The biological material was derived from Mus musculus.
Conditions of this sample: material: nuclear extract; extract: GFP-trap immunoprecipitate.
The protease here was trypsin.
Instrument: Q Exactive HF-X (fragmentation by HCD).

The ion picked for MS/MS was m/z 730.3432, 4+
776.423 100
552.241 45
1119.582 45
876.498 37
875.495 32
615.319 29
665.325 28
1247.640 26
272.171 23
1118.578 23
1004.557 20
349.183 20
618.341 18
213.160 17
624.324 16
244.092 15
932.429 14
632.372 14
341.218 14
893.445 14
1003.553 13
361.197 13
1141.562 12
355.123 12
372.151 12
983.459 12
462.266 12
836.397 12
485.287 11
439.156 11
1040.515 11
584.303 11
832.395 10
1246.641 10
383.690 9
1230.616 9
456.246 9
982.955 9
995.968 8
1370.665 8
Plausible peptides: {"HGDEIITSTTSNYETQTFSSKTEWR": 0.90}
Formula: C125H188N34O47; Calculated mass: 2917.3366 Da; Precursor mass error: +2.4 ppm; Matched intensity: 24%; Bond coverage: 11 of 24; Taxon: Mus musculus; Neutral mass: 2917.344 Da; Order not fixed by the main ion series: H1-E4, S8-T9, S11-E14, T15-Q16, S19-E23, W24-R25
Labelled peaks:
y2	361.197
b7^2+	383.690
b4	439.156
b5	552.241
b6	665.325
y7	893.445
y15^2+	932.429
y16^2+	982.955
y16^2+ iso1	983.459
y8	1040.515
y9	1141.562
y11	1370.665
Further peaks fit a co-eluting peptide: LVQDQVGSGLLSSR [z=2] - b2 213.160, b3 341.218, y3 349.183, b4 456.246, y4 462.266, b5 584.303, y6 632.372, y8 776.423, y9 875.495, y10 1003.553, y11 1118.578, y12 1246.641